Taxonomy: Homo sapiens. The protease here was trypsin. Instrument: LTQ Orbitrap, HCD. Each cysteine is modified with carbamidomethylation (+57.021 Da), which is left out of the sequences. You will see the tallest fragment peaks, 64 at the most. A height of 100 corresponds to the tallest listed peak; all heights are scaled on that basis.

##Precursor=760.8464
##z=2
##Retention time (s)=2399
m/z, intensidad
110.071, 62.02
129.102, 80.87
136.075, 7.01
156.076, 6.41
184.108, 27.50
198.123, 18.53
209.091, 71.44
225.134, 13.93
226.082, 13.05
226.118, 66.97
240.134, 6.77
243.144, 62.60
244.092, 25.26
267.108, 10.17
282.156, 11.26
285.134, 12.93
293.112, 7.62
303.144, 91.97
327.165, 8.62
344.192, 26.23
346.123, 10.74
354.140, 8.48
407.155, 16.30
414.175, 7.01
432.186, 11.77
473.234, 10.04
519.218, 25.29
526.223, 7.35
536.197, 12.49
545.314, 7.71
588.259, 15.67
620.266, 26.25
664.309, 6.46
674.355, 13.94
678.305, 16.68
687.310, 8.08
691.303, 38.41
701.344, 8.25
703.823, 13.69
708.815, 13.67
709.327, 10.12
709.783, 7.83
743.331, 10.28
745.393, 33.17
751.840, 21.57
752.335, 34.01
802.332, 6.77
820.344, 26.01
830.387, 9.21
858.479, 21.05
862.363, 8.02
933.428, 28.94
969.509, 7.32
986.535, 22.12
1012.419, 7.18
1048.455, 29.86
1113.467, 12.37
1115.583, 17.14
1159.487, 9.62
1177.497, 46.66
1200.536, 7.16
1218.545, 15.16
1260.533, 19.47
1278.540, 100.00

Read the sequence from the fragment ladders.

Precursor neutral mass is 1519.678 Da (m/z 760.8464, charge state 2+).

From the C-terminus, the y series, with water plus one proton (19.018) as its origin:
y2 303.144: +284.126 = maybe F + H; order not shown
y3 432.186: +129.042 = E
y4 519.218: +87.032 = S
y5 620.266: +101.048 = T
y6 691.303: +71.037 = A
y7 820.344: +129.041 = E
y8 933.428: +113.084 = L/I
y9 1048.455: +115.027 = D
y10 1177.497: +129.042 = E
y11 1278.540: +101.043 = T
Last y ion to whole peptide (MH+): 242.15 = maybe E + L/I, or K + N; order not shown

Starting from a proton (1.007), the b series reads from the N-terminus:
b2 243.144: +242.137 = maybe E + L/I, or K + N; order not shown
b3 344.192: +101.048 = T
b4 473.234: +129.042 = E
b5 588.259: +115.025 = D
b6 701.344: +113.085 = L/I
b7 830.387: +129.043 = E
b? 1218.545: +388.158 = a gap (residues unknown)
From the last b ion to the whole peptide (MH+ - H2O): 284.13 = maybe F + H; order not shown

These singly charged ions give only part of the sequence: (242.137 Da)TEDLEATSE(284.126 Da). I and L are not distinguished.

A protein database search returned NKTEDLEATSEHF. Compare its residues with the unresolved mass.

The gap of 242.137 is NK, calculated 242.138.
The gap of 284.126 is HF, calculated 284.127.
Total: 1519.679 Da calculated, 1519.678 Da from the precursor.

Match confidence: 0.99
Fragment assignments: {"y2": 303.14, "y3": 432.19, "y4": 519.22, "y5": 620.27, "y6": 691.30, "y7": 820.34, "y8": 933.43, "y9": 1048.46, "y10": 1177.50, "y11": 1278.54, "y12²⁺": 703.82, "b2": 243.14, "b3": 344.19, "b4": 473.23, "b5": 588.26, "b6": 701.34, "b7": 830.39, "b11": 1218.55, "b12²⁺": 678.31, "y2-H2O": 285.13, "y3-H2O": 414.18, "y7-H2O": 802.33, "y10-H2O": 1159.49, "y11-H2O": 1260.53, "b2-H2O": 225.13, "b2-NH3": 226.12, "b3-NH3": 327.17, "b11-H2O": 1200.54, "prec-H2O²⁺": 751.84, "prec-NH3²⁺": 752.34, "int(EH)": 267.11, "int(TED)": 346.12, "int(SEH)": 354.14, "immonium H": 110.07}